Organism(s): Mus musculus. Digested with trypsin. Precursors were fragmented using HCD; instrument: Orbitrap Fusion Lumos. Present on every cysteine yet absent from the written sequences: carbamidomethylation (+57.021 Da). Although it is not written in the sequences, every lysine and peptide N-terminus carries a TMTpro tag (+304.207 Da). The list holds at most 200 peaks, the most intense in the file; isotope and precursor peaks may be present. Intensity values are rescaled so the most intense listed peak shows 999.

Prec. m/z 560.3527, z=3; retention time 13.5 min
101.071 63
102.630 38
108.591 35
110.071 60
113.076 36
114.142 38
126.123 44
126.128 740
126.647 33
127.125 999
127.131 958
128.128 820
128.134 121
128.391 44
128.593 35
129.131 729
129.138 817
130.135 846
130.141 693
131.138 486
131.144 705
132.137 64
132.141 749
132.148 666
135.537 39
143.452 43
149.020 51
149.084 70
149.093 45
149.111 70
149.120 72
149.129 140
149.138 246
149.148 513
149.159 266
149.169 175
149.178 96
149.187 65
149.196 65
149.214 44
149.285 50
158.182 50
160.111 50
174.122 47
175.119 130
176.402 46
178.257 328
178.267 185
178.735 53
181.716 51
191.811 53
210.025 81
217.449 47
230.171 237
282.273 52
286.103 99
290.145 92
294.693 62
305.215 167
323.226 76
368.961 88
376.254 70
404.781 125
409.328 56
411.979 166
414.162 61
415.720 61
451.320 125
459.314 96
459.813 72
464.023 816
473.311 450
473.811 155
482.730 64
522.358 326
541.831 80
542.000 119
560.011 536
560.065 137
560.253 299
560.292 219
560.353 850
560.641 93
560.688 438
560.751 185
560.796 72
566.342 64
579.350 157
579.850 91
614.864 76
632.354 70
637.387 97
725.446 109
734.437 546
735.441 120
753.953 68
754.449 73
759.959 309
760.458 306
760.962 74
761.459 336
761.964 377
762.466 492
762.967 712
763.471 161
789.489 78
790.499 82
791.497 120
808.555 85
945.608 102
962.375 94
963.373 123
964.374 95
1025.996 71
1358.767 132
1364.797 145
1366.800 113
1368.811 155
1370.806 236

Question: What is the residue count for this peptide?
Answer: Peptide length = 7 residues.

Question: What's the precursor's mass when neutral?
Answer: 1678.036 Da, from (m/z − 1.00728) × 3.

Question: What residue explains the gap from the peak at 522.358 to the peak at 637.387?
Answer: Spacing 115.029 -> aspartate (D), residue mass 115.027.

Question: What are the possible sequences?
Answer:
1) AKHPDAK	0.99

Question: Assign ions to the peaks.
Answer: y1 (451.320); y2 (522.358); y3 (637.387); y4 (734.437); b1 (376.254); b2 (808.555); b2^2 (404.781); b3 (945.608); b3^2 (473.311); b5^2 (579.350); b6^2 (614.864); parent^3 (560.353); imm. H (110.071); intact tag (305.215); reporter ion (126.123); reporter ion (126.128); reporter ion (127.125); reporter ion (127.131); reporter ion (128.128); reporter ion (128.134); reporter ion (129.131); reporter ion (129.138); reporter ion (130.135); reporter ion (130.141); reporter ion (131.138); reporter ion (131.144); reporter ion (132.137); reporter ion (132.141); reporter ion (132.148); b3^2 M+1 (473.811); parent^3 M+1 (560.688); b5^2 M+1 (579.850); y4 M+1 (735.441)

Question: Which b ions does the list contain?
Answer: b1, b2, b3, b5 and b6.

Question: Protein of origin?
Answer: Transcription factor A, mitochondrial (Tfam, P40630), residues 69 to 75.

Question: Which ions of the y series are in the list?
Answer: y1, y2, y3 and y4.